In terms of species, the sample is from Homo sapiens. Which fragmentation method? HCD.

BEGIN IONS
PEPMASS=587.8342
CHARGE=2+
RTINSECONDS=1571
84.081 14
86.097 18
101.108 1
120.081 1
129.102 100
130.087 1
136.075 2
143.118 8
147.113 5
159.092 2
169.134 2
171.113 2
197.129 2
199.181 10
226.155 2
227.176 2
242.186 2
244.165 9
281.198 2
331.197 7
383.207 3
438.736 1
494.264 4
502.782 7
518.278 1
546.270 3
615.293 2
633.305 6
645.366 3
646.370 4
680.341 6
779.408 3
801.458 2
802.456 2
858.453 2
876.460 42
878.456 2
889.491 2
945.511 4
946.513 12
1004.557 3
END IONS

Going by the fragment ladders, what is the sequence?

Precursor m/z 587.8342 at 2+ works out to 1173.654 Da neutral mass.

The y ladder begins at 19.018 (water plus a proton) and is read from the C-terminus:
y1 147.113: +128.095 = K
y2 244.165: +97.052 = P
y3 331.197: +87.032 = S
y4 494.264: +163.067 = Y
y5 680.341: +186.077 = W
y6 779.408: +99.067 = V
y7 876.460: +97.052 = P
y8 1004.557: +128.097 = K
Interval from the last y ion to the full peptide (MH+): 170.10 = a gap that fits A + V, or G + L/I (order open)

Together the steps give [170.10]KPVWYSPK, with each open stretch written as its mass.

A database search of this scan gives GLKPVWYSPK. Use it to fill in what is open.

170.10 = GL (calculated 170.106)
Whole peptide: calculated 1173.655 Da, measured 1173.654.

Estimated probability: 99%
Identified fragments:
* 84.08 = imm. K-NH3
* 86.10 = imm. L/I
* 101.11 = imm. K
* 129.10 = y1-H2O
* 130.09 = y1-NH3
* 136.08 = imm. Y
* 143.12 = a2
* 147.11 = y1
* 159.09 = imm. W
* 169.13 = int. PV-CO
* 171.11 = b2
* 197.13 = int. PV
* 226.16 = y2-H2O
* 242.19 = int. LK
* 244.17 = y2
* 281.20 = b3-H2O
* 331.20 = y3
* 383.21 = int. PVW
* 438.74 = y7^2
* 494.26 = y4
* 502.78 = y8^2
* 546.27 = int. PVWY
* 633.31 = int. PVWYS
* 680.34 = y5
* 779.41 = y6
* 858.45 = y7-H2O
* 876.46 = y7
* 1004.56 = y8